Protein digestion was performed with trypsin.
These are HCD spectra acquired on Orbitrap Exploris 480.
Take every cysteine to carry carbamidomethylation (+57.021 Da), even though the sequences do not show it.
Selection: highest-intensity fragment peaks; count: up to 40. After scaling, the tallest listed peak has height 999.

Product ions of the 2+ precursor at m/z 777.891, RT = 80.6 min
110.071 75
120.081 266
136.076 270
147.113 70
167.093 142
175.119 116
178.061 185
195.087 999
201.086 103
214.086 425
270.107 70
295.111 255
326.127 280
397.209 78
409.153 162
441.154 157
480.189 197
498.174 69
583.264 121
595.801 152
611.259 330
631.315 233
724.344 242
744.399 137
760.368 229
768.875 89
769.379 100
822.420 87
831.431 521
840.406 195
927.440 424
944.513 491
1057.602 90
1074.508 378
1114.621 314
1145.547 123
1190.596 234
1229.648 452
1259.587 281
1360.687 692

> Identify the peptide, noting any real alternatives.
1. GHMDGLLSIAQAGER, 99%

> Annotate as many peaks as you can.
175.119 y1; 631.315 y6; 744.399 y7; 831.431 y8; 944.513 y9; 1057.602 y10; 1114.621 y11; 1229.648 y12; 1360.687 y13; 195.087 b2; 326.127 b3; 441.154 b4; 498.174 b5; 611.259 b6; 724.344 b7; 167.093 a2; 583.264 a6; 768.875 p-H2O++; 769.379 p-NH3++; 110.071 immonium H
Another precursor seems to contribute: FM[Oxidation]NAFSGGTDLSYK/2 at m/z 777.35, with 147.113 y1; 295.111 b2; 397.209 y3; 409.153 b3; 480.189 b4; 840.406 y8; 927.440 y9; 1074.508 y10; 1145.547 y11; 1259.587 y12